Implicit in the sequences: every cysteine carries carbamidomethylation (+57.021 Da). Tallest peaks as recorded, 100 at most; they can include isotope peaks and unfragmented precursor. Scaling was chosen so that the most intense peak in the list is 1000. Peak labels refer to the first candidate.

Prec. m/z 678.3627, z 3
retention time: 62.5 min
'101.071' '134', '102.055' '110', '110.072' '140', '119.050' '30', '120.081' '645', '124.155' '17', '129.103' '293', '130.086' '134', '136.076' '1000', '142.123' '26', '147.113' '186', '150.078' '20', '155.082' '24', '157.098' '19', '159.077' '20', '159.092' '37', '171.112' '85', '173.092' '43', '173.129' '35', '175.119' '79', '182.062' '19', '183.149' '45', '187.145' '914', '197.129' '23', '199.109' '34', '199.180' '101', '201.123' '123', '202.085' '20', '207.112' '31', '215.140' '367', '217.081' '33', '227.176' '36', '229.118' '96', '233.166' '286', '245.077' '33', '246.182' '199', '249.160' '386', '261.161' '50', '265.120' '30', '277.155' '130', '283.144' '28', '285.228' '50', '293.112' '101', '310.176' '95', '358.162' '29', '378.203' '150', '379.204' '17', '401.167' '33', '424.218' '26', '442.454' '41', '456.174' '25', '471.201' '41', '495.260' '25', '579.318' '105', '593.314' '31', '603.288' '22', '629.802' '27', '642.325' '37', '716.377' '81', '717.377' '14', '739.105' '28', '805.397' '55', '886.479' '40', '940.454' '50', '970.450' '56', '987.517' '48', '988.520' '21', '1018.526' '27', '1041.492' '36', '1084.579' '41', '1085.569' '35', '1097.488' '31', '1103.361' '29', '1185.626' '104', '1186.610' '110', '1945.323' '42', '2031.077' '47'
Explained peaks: 102.055 (E immonium), 110.072 (H immonium), 120.081 (F immonium), 129.103 (y1-H2O), 130.086 (y1-NH3), 136.076 (Y immonium), 147.113 (y1), 159.077 (TG internal), 171.112 (GL internal), 187.145 (a2), 197.129 (b2-H2O), 199.109 (PT internal), 199.180 (IL-CO internal), 201.123 (LD-CO internal), 215.140 (b2), 217.081 (DE-CO internal), 227.176 (IL internal), 229.118 (LD internal), 245.077 (DE internal), 246.182 (y2), 249.160 (LY-CO internal), 277.155 (LY internal), 358.162 (LDE internal), 378.203 (b3), 379.204 (b3+i), 471.201 (HFAD internal), 579.318 (y5), 593.314 (y11²⁺), 716.377 (y6), 717.377 (y6+i), 886.479 (y8), 987.517 (y9), 988.520 (y9+i), 1185.626 (y11), 1186.610 (b11-H2O)
Interpretation: TLYILDEPTTGLHFADVK
ID confidence: almost certain, 98%
Precursor error: +7.2 ppm | Share of listed intensity explained: 75% | Bond coverage: 9 of 17

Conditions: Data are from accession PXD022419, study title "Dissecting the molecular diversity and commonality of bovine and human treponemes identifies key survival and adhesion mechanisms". Recorded for this sample: material: cell pellet. Cleavage enzyme: trypsin. Analysis was carried out on Q Exactive.